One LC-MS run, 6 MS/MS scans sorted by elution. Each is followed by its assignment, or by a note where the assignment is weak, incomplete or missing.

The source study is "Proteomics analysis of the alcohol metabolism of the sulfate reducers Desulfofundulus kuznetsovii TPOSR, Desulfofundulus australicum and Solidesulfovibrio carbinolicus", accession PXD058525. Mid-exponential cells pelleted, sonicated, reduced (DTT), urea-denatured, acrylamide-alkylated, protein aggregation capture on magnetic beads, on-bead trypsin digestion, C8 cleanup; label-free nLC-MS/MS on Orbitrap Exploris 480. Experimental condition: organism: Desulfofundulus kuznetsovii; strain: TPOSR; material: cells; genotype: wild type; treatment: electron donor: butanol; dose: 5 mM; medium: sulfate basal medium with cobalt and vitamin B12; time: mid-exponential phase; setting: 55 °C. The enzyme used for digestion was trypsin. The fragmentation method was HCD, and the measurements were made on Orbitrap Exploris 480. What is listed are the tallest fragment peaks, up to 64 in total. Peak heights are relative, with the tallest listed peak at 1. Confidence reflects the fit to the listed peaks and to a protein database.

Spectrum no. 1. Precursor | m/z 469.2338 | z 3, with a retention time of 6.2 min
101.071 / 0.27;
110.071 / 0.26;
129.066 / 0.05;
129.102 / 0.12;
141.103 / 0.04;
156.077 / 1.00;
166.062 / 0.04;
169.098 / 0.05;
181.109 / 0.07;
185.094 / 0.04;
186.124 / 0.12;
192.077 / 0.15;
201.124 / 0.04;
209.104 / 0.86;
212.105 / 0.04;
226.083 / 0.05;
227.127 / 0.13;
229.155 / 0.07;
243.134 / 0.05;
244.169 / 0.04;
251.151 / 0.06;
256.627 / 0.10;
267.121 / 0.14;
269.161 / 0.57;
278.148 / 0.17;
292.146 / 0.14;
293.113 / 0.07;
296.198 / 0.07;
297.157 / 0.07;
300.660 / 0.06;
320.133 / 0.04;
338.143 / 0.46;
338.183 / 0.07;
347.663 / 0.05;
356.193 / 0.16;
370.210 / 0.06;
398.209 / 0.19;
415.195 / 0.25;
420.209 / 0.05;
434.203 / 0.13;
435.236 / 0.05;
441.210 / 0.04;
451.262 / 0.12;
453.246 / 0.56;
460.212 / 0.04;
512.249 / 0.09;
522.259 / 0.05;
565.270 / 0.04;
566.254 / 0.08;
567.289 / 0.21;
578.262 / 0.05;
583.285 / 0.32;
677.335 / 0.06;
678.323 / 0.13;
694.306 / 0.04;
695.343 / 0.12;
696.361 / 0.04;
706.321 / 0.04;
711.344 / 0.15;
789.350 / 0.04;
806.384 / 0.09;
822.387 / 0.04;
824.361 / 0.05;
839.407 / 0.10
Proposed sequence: GKNDPAQQNPSIH
Match confidence: 99%
Molecular formula: C58H92N20O21
Termini: one end was not made by the enzyme
Peak assignments:
101.071 / 0.27 imm Q;
110.071 / 0.26 imm H;
129.066 / 0.05 unknown;
129.102 / 0.12 unknown;
141.103 / 0.04 unknown;
156.077 / 1.00 y1;
166.062 / 0.04 unknown;
169.098 / 0.05 b2-NH3;
181.109 / 0.07 unknown;
185.094 / 0.04 internal PS;
186.124 / 0.12 b2;
192.077 / 0.15 unknown;
201.124 / 0.04 internal SI;
209.104 / 0.86 unknown;
212.105 / 0.04 internal NP;
226.083 / 0.05 unknown;
227.127 / 0.13 y4^2+;
229.155 / 0.07 unknown;
243.134 / 0.05 unknown;
244.169 / 0.04 unknown;
251.151 / 0.06 y2-H2O;
256.627 / 0.10 b5^2+;
267.121 / 0.14 unknown;
269.161 / 0.57 y2;
278.148 / 0.17 unknown;
292.146 / 0.14 b6^2+;
293.113 / 0.07 unknown;
296.198 / 0.07 unknown;
297.157 / 0.07 internal PAQ;
300.660 / 0.06 unknown;
320.133 / 0.04 unknown;
338.143 / 0.46 unknown;
338.183 / 0.07 y3-H2O;
347.663 / 0.05 b7-NH3^2+;
356.193 / 0.16 y3;
370.210 / 0.06 unknown;
398.209 / 0.19 unknown;
415.195 / 0.25 b4;
420.209 / 0.05 b8^2+;
434.203 / 0.13 unknown;
435.236 / 0.05 y4-H2O;
441.210 / 0.04 unknown;
451.262 / 0.12 unknown;
453.246 / 0.56 y4;
460.212 / 0.04 unknown;
512.249 / 0.09 b5;
522.259 / 0.05 unknown;
565.270 / 0.04 b6-H2O;
566.254 / 0.08 b6-NH3;
567.289 / 0.21 y5;
578.262 / 0.05 unknown;
583.285 / 0.32 b6;
677.335 / 0.06 y6-H2O;
678.323 / 0.13 y6-NH3;
694.306 / 0.04 unknown;
695.343 / 0.12 y6;
696.361 / 0.04 unknown;
706.321 / 0.04 unknown;
711.344 / 0.15 b7;
789.350 / 0.04 unknown;
806.384 / 0.09 y7-NH3;
822.387 / 0.04 b8-NH3;
824.361 / 0.05 unknown;
839.407 / 0.10 b8

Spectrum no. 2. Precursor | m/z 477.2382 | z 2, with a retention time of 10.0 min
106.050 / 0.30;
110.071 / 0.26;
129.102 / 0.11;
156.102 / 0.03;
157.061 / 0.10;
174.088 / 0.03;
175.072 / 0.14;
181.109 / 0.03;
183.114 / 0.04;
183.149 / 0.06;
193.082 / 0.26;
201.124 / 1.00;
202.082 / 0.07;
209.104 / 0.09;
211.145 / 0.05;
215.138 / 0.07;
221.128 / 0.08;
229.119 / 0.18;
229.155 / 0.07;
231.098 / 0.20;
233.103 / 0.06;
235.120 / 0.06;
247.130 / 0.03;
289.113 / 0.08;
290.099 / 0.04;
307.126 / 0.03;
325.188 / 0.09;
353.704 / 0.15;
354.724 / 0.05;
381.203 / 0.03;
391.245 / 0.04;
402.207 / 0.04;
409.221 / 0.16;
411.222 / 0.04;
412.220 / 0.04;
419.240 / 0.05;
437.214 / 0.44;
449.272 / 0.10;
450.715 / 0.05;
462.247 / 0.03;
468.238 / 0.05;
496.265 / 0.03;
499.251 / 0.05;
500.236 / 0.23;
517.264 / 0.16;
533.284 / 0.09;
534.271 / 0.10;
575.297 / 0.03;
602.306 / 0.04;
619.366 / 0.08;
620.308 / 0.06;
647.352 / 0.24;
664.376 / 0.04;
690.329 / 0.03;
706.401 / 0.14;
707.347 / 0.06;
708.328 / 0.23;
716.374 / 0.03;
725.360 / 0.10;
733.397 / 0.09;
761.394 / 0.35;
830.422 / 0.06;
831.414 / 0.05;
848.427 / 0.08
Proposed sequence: DIAHPINSS
Match confidence: 99%
Molecular formula: C40H64N12O15
Termini: one end was not made by the enzyme
Peak assignments:
106.050 / 0.30 y1;
110.071 / 0.26 imm H;
129.102 / 0.11 unknown;
156.102 / 0.03 unknown;
157.061 / 0.10 unknown;
174.088 / 0.03 internal NS-CO;
175.072 / 0.14 y2-H2O;
181.109 / 0.03 internal AH-CO;
183.114 / 0.04 unknown;
183.149 / 0.06 internal PI-CO;
193.082 / 0.26 y2;
201.124 / 1.00 a2;
202.082 / 0.07 internal NS;
209.104 / 0.09 internal AH;
211.145 / 0.05 internal PI;
215.138 / 0.07 unknown;
221.128 / 0.08 unknown;
229.119 / 0.18 b2;
229.155 / 0.07 unknown;
231.098 / 0.20 unknown;
233.103 / 0.06 unknown;
235.120 / 0.06 internal HP;
247.130 / 0.03 unknown;
289.113 / 0.08 y3-H2O;
290.099 / 0.04 y3-NH3;
307.126 / 0.03 y3;
325.188 / 0.09 internal PIN;
353.704 / 0.15 unknown;
354.724 / 0.05 unknown;
381.203 / 0.03 b7^2+;
391.245 / 0.04 unknown;
402.207 / 0.04 unknown;
409.221 / 0.16 a4;
411.222 / 0.04 unknown;
412.220 / 0.04 internal PINS;
419.240 / 0.05 internal IAHP;
437.214 / 0.44 b4;
449.272 / 0.10 unknown;
450.715 / 0.05 unknown;
462.247 / 0.03 internal HPIN;
468.238 / 0.05 parent-H2O^2+;
496.265 / 0.03 unknown;
499.251 / 0.05 y5-H2O;
500.236 / 0.23 y5-NH3;
517.264 / 0.16 y5;
533.284 / 0.09 unknown;
534.271 / 0.10 b5;
575.297 / 0.03 unknown;
602.306 / 0.04 unknown;
619.366 / 0.08 unknown;
620.308 / 0.06 unknown;
647.352 / 0.24 b6;
664.376 / 0.04 unknown;
690.329 / 0.03 unknown;
706.401 / 0.14 unknown;
707.347 / 0.06 y7-H2O;
708.328 / 0.23 y7-NH3;
716.374 / 0.03 unknown;
725.360 / 0.10 y7;
733.397 / 0.09 a7;
761.394 / 0.35 b7;
830.422 / 0.06 b8-H2O;
831.414 / 0.05 unknown;
848.427 / 0.08 b8

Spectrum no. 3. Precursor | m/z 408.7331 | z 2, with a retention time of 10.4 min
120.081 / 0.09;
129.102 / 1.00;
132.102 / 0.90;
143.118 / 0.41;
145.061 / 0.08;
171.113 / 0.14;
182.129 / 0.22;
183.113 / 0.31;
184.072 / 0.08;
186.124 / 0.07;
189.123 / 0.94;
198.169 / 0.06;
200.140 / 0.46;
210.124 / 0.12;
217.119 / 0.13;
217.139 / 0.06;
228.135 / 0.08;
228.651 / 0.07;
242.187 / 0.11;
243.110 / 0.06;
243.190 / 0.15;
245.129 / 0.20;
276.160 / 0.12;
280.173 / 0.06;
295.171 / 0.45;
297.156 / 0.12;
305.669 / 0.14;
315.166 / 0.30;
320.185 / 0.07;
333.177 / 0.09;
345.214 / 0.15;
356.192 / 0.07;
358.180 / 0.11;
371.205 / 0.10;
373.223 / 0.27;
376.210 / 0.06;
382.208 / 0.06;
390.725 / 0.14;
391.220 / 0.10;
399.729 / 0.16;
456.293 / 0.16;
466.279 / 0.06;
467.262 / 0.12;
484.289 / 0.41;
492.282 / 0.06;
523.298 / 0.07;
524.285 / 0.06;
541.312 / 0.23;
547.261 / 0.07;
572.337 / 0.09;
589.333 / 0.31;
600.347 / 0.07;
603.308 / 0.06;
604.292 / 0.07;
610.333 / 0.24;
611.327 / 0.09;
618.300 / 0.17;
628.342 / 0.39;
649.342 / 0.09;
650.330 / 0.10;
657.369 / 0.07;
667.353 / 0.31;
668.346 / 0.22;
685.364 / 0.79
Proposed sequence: KGQGIGSGL
Match confidence: 99%
Molecular formula: C34H61N11O12
Termini: one end was not made by the enzyme
Peak assignments:
120.081 / 0.09 unknown;
129.102 / 1.00 unknown;
132.102 / 0.90 y1;
143.118 / 0.41 unknown;
145.061 / 0.08 internal GS;
171.113 / 0.14 y2-H2O;
182.129 / 0.22 unknown;
183.113 / 0.31 unknown;
184.072 / 0.08 unknown;
186.124 / 0.07 b2;
189.123 / 0.94 y2;
198.169 / 0.06 unknown;
200.140 / 0.46 unknown;
210.124 / 0.12 unknown;
217.119 / 0.13 unknown;
217.139 / 0.06 unknown;
228.135 / 0.08 internal GIG;
228.651 / 0.07 unknown;
242.187 / 0.11 unknown;
243.110 / 0.06 internal GQG;
243.190 / 0.15 unknown;
245.129 / 0.20 unknown;
276.160 / 0.12 unknown;
280.173 / 0.06 unknown;
295.171 / 0.45 unknown;
297.156 / 0.12 b3-NH3;
305.669 / 0.14 b7-H2O^2+;
315.166 / 0.30 y4-H2O;
320.185 / 0.07 unknown;
333.177 / 0.09 y4;
345.214 / 0.15 unknown;
356.192 / 0.07 internal GQGI;
358.180 / 0.11 unknown;
371.205 / 0.10 b4;
373.223 / 0.27 unknown;
376.210 / 0.06 unknown;
382.208 / 0.06 unknown;
390.725 / 0.14 unknown;
391.220 / 0.10 unknown;
399.729 / 0.16 parent-H2O^2+;
456.293 / 0.16 a5;
466.279 / 0.06 b5-H2O;
467.262 / 0.12 b5-NH3;
484.289 / 0.41 b5;
492.282 / 0.06 unknown;
523.298 / 0.07 b6-H2O;
524.285 / 0.06 b6-NH3;
541.312 / 0.23 b6;
547.261 / 0.07 unknown;
572.337 / 0.09 unknown;
589.333 / 0.31 unknown;
600.347 / 0.07 a7;
603.308 / 0.06 unknown;
604.292 / 0.07 unknown;
610.333 / 0.24 b7-H2O;
611.327 / 0.09 unknown;
618.300 / 0.17 unknown;
628.342 / 0.39 b7;
649.342 / 0.09 unknown;
650.330 / 0.10 unknown;
657.369 / 0.07 a8;
667.353 / 0.31 b8-H2O;
668.346 / 0.22 unknown;
685.364 / 0.79 b8

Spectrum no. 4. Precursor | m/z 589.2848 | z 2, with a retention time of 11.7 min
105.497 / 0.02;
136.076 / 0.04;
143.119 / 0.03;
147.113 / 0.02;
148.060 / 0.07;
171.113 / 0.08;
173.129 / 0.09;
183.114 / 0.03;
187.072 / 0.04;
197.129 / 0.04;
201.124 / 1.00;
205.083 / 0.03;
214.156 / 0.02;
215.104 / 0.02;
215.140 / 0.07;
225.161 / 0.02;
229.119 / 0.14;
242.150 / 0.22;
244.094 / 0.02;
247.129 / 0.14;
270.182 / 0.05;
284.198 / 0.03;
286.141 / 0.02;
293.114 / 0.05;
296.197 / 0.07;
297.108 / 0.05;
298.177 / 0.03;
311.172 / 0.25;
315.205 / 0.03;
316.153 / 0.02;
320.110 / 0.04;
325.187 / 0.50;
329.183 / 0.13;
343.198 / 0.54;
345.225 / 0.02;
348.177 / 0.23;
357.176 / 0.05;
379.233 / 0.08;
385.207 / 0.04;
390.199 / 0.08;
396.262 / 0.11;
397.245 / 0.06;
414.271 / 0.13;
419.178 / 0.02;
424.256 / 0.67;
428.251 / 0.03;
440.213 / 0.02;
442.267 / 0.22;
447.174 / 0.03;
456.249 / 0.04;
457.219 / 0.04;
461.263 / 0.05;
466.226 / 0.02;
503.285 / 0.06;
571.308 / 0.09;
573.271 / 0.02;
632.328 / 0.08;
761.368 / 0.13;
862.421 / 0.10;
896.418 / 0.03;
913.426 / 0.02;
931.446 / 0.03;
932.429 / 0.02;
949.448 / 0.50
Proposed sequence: DISTEEINEK
Match confidence: 99%
Molecular formula: C48H80N12O22
Termini: one end was not made by the enzyme
Peak assignments:
105.497 / 0.02 unknown;
136.076 / 0.04 unknown;
143.119 / 0.03 unknown;
147.113 / 0.02 y1;
148.060 / 0.07 unknown;
171.113 / 0.08 unknown;
173.129 / 0.09 unknown;
183.114 / 0.03 unknown;
187.072 / 0.04 unknown;
197.129 / 0.04 unknown;
201.124 / 1.00 a2;
205.083 / 0.03 unknown;
214.156 / 0.02 unknown;
215.104 / 0.02 unknown;
215.140 / 0.07 unknown;
225.161 / 0.02 unknown;
229.119 / 0.14 b2;
242.150 / 0.22 unknown;
244.094 / 0.02 unknown;
247.129 / 0.14 unknown;
270.182 / 0.05 unknown;
284.198 / 0.03 unknown;
286.141 / 0.02 unknown;
293.114 / 0.05 unknown;
296.197 / 0.07 unknown;
297.108 / 0.05 unknown;
298.177 / 0.03 unknown;
311.172 / 0.25 unknown;
315.205 / 0.03 unknown;
316.153 / 0.02 b3;
320.110 / 0.04 unknown;
325.187 / 0.50 unknown;
329.183 / 0.13 unknown;
343.198 / 0.54 unknown;
345.225 / 0.02 unknown;
348.177 / 0.23 unknown;
357.176 / 0.05 internal EIN;
379.233 / 0.08 unknown;
385.207 / 0.04 unknown;
390.199 / 0.08 y3;
396.262 / 0.11 unknown;
397.245 / 0.06 unknown;
414.271 / 0.13 unknown;
419.178 / 0.02 unknown;
424.256 / 0.67 unknown;
428.251 / 0.03 unknown;
440.213 / 0.02 unknown;
442.267 / 0.22 unknown;
447.174 / 0.03 internal STEE;
456.249 / 0.04 unknown;
457.219 / 0.04 unknown;
461.263 / 0.05 unknown;
466.226 / 0.02 y8-H2O^2+;
503.285 / 0.06 y4;
571.308 / 0.09 unknown;
573.271 / 0.02 unknown;
632.328 / 0.08 y5;
761.368 / 0.13 y6;
862.421 / 0.10 y7;
896.418 / 0.03 unknown;
913.426 / 0.02 unknown;
931.446 / 0.03 y8-H2O;
932.429 / 0.02 y8-NH3;
949.448 / 0.50 y8

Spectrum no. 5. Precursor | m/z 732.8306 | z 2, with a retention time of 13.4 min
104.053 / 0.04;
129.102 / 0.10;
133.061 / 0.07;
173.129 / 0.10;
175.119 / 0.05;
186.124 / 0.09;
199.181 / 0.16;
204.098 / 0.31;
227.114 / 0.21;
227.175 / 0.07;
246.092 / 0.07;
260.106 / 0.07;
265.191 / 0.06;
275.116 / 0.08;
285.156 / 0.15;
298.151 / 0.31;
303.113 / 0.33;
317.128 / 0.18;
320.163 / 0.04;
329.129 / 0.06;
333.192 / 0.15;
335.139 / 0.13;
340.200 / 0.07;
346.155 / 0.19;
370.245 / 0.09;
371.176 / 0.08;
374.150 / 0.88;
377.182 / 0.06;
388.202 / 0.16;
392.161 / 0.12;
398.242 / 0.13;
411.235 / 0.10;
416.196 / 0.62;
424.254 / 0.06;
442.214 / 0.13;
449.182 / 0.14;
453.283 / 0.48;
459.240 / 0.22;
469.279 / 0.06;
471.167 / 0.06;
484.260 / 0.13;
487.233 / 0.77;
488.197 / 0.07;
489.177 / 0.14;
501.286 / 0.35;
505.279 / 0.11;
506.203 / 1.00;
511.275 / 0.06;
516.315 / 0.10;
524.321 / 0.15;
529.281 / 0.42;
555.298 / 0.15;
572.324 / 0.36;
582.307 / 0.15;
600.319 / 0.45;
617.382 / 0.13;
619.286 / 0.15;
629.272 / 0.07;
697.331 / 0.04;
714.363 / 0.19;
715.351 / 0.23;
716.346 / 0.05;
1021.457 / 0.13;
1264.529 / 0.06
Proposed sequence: TVDGAGGGTGM[Oxidation]SPWR
Match confidence: 35%
Peak assignments:
104.053 / 0.04 imm M;
129.102 / 0.10 unknown;
133.061 / 0.07 unknown;
173.129 / 0.10 a2;
175.119 / 0.05 y1;
186.124 / 0.09 unknown;
199.181 / 0.16 unknown;
204.098 / 0.31 unknown;
227.114 / 0.21 unknown;
227.175 / 0.07 unknown;
246.092 / 0.07 unknown;
260.106 / 0.07 unknown;
265.191 / 0.06 unknown;
275.116 / 0.08 unknown;
285.156 / 0.15 unknown;
298.151 / 0.31 unknown;
303.113 / 0.33 unknown;
317.128 / 0.18 unknown;
320.163 / 0.04 unknown;
329.129 / 0.06 unknown;
333.192 / 0.15 unknown;
335.139 / 0.13 unknown;
340.200 / 0.07 unknown;
346.155 / 0.19 unknown;
370.245 / 0.09 unknown;
371.176 / 0.08 unknown;
374.150 / 0.88 unknown;
377.182 / 0.06 unknown;
388.202 / 0.16 unknown;
392.161 / 0.12 unknown;
398.242 / 0.13 unknown;
411.235 / 0.10 unknown;
416.196 / 0.62 unknown;
424.254 / 0.06 unknown;
442.214 / 0.13 unknown;
449.182 / 0.14 unknown;
453.283 / 0.48 unknown;
459.240 / 0.22 unknown;
469.279 / 0.06 unknown;
471.167 / 0.06 unknown;
484.260 / 0.13 unknown;
487.233 / 0.77 unknown;
488.197 / 0.07 unknown;
489.177 / 0.14 unknown;
501.286 / 0.35 unknown;
505.279 / 0.11 unknown;
506.203 / 1.00 unknown;
511.275 / 0.06 unknown;
516.315 / 0.10 unknown;
524.321 / 0.15 unknown;
529.281 / 0.42 unknown;
555.298 / 0.15 unknown;
572.324 / 0.36 unknown;
582.307 / 0.15 unknown;
600.319 / 0.45 unknown;
617.382 / 0.13 unknown;
619.286 / 0.15 unknown;
629.272 / 0.07 unknown;
697.331 / 0.04 unknown;
714.363 / 0.19 unknown;
715.351 / 0.23 unknown;
716.346 / 0.05 unknown;
1021.457 / 0.13 y10;
1264.529 / 0.06 y13

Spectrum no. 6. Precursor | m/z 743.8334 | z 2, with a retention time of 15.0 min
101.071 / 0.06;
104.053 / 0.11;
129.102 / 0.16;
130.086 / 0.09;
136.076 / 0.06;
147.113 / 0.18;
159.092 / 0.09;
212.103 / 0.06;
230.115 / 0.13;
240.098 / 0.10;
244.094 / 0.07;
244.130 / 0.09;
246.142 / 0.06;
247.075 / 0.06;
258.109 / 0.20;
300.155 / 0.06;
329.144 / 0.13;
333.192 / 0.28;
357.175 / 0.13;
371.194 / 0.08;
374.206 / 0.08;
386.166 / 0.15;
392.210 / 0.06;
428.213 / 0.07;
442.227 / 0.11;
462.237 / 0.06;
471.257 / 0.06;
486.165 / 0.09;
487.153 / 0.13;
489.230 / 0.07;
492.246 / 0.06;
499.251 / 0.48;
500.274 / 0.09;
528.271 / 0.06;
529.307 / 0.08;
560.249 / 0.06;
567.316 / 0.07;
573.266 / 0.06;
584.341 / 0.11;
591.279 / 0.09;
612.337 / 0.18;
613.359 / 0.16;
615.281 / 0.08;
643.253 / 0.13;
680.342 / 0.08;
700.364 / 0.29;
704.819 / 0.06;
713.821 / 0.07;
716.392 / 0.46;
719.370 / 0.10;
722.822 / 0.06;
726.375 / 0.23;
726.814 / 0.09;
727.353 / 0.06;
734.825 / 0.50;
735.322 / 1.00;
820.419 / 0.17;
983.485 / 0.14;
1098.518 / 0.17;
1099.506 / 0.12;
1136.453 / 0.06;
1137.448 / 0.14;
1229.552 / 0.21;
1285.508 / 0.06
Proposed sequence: QEMDYTKEEWK
Match confidence: 99%
Molecular formula: C65H95N15O23S
Termini: one end was not made by the enzyme
Peak assignments:
101.071 / 0.06 a1;
104.053 / 0.11 imm M;
129.102 / 0.16 y1-H2O;
130.086 / 0.09 y1-NH3;
136.076 / 0.06 imm Y;
147.113 / 0.18 y1;
159.092 / 0.09 imm W;
212.103 / 0.06 unknown;
230.115 / 0.13 a2;
240.098 / 0.10 b2-H2O;
244.094 / 0.07 unknown;
244.130 / 0.09 unknown;
246.142 / 0.06 unknown;
247.075 / 0.06 internal MD;
258.109 / 0.20 b2;
300.155 / 0.06 unknown;
329.144 / 0.13 unknown;
333.192 / 0.28 y2;
357.175 / 0.13 unknown;
371.194 / 0.08 unknown;
374.206 / 0.08 unknown;
386.166 / 0.15 unknown;
392.210 / 0.06 unknown;
428.213 / 0.07 unknown;
442.227 / 0.11 unknown;
462.237 / 0.06 y3;
471.257 / 0.06 unknown;
486.165 / 0.09 b4-H2O;
487.153 / 0.13 b4-NH3;
489.230 / 0.07 unknown;
492.246 / 0.06 y7^2+;
499.251 / 0.48 unknown;
500.274 / 0.09 unknown;
528.271 / 0.06 unknown;
529.307 / 0.08 unknown;
560.249 / 0.06 unknown;
567.316 / 0.07 unknown;
573.266 / 0.06 y4-H2O;
584.341 / 0.11 unknown;
591.279 / 0.09 y4;
612.337 / 0.18 unknown;
613.359 / 0.16 unknown;
615.281 / 0.08 y9^2+;
643.253 / 0.13 unknown;
680.342 / 0.08 unknown;
700.364 / 0.29 unknown;
704.819 / 0.06 unknown;
713.821 / 0.07 unknown;
716.392 / 0.46 unknown;
719.370 / 0.10 y5;
722.822 / 0.06 unknown;
726.375 / 0.23 unknown;
726.814 / 0.09 unknown;
727.353 / 0.06 unknown;
734.825 / 0.50 parent-H2O^2+;
735.322 / 1.00 parent-NH3^2+;
820.419 / 0.17 y6;
983.485 / 0.14 y7;
1098.518 / 0.17 y8;
1099.506 / 0.12 unknown;
1136.453 / 0.06 b9-H2O;
1137.448 / 0.14 b9-NH3;
1229.552 / 0.21 y9;
1285.508 / 0.06 unknown